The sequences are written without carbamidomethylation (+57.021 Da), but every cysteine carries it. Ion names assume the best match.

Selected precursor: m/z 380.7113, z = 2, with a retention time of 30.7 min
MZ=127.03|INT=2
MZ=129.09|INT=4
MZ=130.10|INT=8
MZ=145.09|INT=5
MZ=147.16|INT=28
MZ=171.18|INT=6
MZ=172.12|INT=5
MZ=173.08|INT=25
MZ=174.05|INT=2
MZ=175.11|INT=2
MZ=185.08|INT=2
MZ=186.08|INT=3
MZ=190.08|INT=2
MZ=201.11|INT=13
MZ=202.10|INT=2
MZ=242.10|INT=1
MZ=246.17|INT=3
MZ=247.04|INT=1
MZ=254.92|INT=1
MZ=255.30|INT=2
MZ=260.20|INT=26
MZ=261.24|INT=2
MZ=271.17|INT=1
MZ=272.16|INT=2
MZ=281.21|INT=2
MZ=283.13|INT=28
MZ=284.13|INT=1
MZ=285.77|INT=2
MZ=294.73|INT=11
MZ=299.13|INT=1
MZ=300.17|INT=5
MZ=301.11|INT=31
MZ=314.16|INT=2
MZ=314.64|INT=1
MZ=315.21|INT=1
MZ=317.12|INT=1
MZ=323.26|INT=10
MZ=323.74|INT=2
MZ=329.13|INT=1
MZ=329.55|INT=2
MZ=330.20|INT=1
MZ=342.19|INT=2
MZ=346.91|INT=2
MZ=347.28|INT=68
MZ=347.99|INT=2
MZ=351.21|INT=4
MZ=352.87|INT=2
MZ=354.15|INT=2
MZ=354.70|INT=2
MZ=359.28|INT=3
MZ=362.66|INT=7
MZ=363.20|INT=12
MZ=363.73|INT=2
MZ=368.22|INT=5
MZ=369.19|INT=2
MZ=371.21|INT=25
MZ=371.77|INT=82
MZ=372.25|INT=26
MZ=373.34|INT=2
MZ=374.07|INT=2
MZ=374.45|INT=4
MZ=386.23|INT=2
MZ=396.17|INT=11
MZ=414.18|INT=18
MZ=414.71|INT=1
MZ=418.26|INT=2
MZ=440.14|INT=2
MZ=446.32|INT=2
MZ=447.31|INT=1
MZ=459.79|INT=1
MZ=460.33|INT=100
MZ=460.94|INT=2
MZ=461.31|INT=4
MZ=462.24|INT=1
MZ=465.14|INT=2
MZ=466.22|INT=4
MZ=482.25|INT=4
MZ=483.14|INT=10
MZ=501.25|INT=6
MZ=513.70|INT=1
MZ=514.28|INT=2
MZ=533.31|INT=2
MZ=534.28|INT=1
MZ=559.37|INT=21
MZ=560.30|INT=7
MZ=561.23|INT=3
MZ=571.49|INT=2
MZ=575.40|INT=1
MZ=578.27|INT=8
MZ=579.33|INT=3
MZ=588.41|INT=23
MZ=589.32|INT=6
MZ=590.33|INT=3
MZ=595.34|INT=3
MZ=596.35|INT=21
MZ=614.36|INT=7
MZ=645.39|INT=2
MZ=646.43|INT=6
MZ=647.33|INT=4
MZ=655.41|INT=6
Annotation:
147.16: y(1)
260.20: y(2)
347.28: y(3)
460.33: y(4)
588.41: y(5)
294.73: y(5)++
645.39: y(6)
323.26: y(6)++
173.08: b(2)
301.11: b(3)
414.18: b(4)
501.25: b(5)
614.36: b(6)
129.09: y(1)-H2O
130.10: y(1)-NH3
283.13: b(3)-H2O
396.17: b(4)-H2O
596.35: b(6)-H2O
145.09: a(2)
371.77: precursor-H2O++
589.32: y(5) isotope
Best candidate: DGQLSIK
How sure: 0.99
Close rivals: -
Mass error: -6.1 ppm; Cleavages seen: 6 of 6; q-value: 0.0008

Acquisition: Sample: Prymnesium parvum. The sample: strain: 12B1; material: lyophilized cell pellet; extract: tryptic peptides (urea/SDS lysate). The peptides come from proteins digested with trypsin. Acquisition: CID on Orbitrap Fusion. Fragments were measured at unit resolution, so match them within 0.5 m/z.